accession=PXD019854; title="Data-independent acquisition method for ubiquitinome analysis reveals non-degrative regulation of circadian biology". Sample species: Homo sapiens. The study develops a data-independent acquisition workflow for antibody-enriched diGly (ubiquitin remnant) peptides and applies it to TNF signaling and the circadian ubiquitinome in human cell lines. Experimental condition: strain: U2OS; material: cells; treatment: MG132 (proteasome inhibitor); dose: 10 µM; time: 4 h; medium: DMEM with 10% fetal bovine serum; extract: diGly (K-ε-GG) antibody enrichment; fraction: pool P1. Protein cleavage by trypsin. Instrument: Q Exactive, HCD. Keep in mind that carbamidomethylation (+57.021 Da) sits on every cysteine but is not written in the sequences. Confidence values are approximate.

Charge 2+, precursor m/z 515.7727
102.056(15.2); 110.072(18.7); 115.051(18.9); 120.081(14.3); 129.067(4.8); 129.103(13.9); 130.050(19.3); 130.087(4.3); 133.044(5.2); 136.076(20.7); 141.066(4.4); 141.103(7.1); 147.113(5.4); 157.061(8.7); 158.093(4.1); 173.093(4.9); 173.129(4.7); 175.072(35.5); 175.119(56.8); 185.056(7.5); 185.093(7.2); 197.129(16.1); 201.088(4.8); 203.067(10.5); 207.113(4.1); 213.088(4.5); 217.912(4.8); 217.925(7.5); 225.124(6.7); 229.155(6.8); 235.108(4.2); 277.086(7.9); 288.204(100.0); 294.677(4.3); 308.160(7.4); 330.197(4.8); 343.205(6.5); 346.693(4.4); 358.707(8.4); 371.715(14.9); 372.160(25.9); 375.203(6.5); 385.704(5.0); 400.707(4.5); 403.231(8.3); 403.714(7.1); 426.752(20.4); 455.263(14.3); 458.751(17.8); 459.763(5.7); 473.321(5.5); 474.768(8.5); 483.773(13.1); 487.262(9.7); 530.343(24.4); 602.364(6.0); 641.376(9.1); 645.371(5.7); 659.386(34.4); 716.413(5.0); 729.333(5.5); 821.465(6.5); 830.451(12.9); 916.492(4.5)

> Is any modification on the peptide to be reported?
Yes, the peptide is modified: cyclisation to pyroglutamate on the N-terminus, oxidation on M3 and a diglycine remnant of ubiquitin on K5.

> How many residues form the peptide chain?
Residues: 7.

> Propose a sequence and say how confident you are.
{"[Gln->pyro-Glu]-QLM[Oxidation]EK[GG]LR": "near certain"}

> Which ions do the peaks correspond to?
102.056 immonium E | 158.093 y1-NH3+ | 175.119 y1+ | 197.129 a2+ | 207.113 b2-H2O+ | 225.124 b2+ | 288.204 y2+ | 308.160 b3-CH4SO+ | 330.197 y4++ | 371.715 y5-CH4SO++ | 372.160 b3+ | 403.714 y5++ | 483.773 precursor-CH4SO++ | 530.343 y3+ | 641.376 y4-H2O+ | 659.386 y4+

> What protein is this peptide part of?
Protein BEX1 (BEX1, Q9HBH7), residues 91 to 97 (shared; other genes: 1).

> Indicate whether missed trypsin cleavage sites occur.
No.

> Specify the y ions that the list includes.
y1, y2, y3, y4 and y5.

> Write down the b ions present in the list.
b2 and b3.